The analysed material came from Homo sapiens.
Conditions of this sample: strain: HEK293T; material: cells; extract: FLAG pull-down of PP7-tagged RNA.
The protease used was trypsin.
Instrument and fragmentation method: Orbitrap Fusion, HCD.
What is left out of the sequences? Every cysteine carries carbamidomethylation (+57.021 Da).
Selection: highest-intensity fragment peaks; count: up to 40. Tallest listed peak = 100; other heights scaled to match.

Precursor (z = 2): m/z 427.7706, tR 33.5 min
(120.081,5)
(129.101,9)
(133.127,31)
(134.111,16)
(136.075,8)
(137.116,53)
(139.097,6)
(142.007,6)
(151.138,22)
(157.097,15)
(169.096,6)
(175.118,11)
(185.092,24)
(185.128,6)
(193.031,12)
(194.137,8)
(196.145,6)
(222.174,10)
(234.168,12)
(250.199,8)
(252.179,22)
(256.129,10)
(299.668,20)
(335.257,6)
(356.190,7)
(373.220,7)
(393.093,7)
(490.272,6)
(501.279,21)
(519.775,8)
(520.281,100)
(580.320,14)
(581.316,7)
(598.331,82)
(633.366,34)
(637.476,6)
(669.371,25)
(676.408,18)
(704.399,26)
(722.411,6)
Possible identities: {"IR(+6)EDIAK(+4)": 0.95}
Modifications: a heavy SILAC label on R2 and a SILAC label on K7
Chemical formula: C30[13C]6H61[2H]4N11O12
Monoisotopic mass: 853.5267 Da
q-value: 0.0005
Protein: Pre-mRNA-splicing factor SLU7 (SLU7, O95391)
Annotated peaks: b4 (520.281) | b5 (633.366) | y1-H2O (133.127) | b6 (704.399) | y1 (151.138) | a6 (676.408) | y1-NH3 (134.111) | y2 (222.174) | y3 (335.257)